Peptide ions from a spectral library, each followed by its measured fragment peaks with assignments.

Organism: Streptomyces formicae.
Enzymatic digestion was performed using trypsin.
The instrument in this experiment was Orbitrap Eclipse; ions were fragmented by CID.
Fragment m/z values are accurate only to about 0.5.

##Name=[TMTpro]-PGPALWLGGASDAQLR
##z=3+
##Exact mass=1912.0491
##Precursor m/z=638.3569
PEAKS
(288.2,156) y2
(370.7,134) b5^2+
(416.3,126) y3
(463.7,793)
(464.2,579)
(464.7,120)
(487.3,163) y4
(520.3,999)
(520.9,826)
(521.4,154)
(548.7,423)
(549.3,423) b8^2+
(549.9,162)
(557.8,143)
(577.3,292) b9^2+
(577.9,528)
(578.4,235)
(602.3,421) y5
(603.3,178) y5 isotope
(612.8,435)
(613.3,532) b10^2+
(614.0,167)
(657.0,326)
(689.4,471) y6
(690.4,245) y6 isotope
(740.5,514) b5
(741.5,251) b5 isotope
(749.9,194)
(760.4,162) y7
(814.0,169)
(817.4,339) y8
(818.4,237)
(870.4,336) b15^2+
(870.9,124)
(874.4,978) y9
(875.4,734)
(876.4,131)
(926.5,245) b6
(927.5,224)
(988.5,157)
END
Confidence: 0.99